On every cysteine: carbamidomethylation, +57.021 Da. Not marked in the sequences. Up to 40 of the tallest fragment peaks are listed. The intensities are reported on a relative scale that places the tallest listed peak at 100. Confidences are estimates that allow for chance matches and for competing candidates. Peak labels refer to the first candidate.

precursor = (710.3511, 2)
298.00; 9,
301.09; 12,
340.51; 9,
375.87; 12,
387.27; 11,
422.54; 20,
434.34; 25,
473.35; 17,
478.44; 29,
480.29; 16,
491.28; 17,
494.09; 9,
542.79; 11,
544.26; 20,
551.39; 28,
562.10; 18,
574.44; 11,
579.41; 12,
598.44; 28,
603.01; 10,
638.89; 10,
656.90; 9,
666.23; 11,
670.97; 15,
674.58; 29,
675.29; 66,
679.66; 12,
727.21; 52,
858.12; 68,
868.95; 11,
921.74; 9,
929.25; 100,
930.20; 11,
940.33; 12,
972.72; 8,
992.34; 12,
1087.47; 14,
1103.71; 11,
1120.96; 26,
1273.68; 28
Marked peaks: 434.34 -> y4; 491.28 -> y5; 562.10 -> y6; 675.29 -> y7; 992.34 -> y10; 858.12 -> b8; 929.25 -> b9; 1087.47 -> b11; 1273.68 -> b13; 544.26 -> y6-H2O; 727.21 -> b7-H2O; 930.20 -> b9 iso1
Sequences that fit:
1. (fo)-ASIQSTEIAGTGEK, 85%
Formula: C58H98N16O25
Calculated mass: 1418.6889 Da
Error: -0.9 ppm
Cleavages seen: 7 of 13
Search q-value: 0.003
From protein: Methyl-accepting chemotaxis protein McpB (mcpB, P39215)
Location: 431-444
Species: Bacillus subtilis
Precursor neutral mass: 1418.688 Da

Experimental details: organism=Bacillus subtilis subsp. subtilis str. 168. Recorded for this sample: strain: 168; material: cells; medium: LB; extract: anti-FLAG affinity pull-down, in-gel tryptic digest. Digestion protease: trypsin. Spectrometer: Q Exactive Plus. MS2 resolution: low (0.5 m/z tolerance).